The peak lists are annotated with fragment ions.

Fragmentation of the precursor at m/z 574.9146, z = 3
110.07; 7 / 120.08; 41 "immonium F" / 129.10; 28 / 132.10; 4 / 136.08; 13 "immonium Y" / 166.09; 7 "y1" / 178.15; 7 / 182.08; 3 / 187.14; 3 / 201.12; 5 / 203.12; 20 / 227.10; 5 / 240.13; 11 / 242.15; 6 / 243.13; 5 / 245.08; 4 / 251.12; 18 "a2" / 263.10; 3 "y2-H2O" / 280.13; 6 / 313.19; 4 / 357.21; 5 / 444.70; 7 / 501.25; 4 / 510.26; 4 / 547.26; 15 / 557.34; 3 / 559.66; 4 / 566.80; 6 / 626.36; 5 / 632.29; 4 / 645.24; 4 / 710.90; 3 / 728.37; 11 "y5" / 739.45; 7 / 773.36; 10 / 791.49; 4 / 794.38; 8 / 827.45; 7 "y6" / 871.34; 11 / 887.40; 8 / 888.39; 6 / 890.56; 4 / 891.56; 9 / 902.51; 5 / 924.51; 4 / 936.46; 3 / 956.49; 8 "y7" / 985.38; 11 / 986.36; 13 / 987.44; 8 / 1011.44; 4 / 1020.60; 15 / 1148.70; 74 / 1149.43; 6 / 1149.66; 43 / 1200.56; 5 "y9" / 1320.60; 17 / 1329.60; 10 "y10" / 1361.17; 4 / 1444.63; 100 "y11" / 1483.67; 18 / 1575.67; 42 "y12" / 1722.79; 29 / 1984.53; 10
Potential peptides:
* FMDEDEEVYKRDF	99%
Mods: none; Molecular formula: C76H107N17O27S; Mass error: -1.4 ppm; Bonds covered: 8 of 12; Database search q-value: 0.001; Source protein: Microfibrillar-associated protein 1 (MFAP1, P55081); Protein positions: 348-360; Neutral mass: 1721.722 Da; Order taken from the database: D5-E6, Y9-D12

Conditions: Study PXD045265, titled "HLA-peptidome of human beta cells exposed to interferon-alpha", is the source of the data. This sample is of Homo sapiens origin. Experimental condition: strain: ECN90 beta-cell line; material: pancreatic beta cells; treatment: interferon-alpha; fraction: odd HPLC fractions pool. Keep in mind that nobody digested this sample with a protease before measuring it. Instrument for these spectra: Q Exactive HF.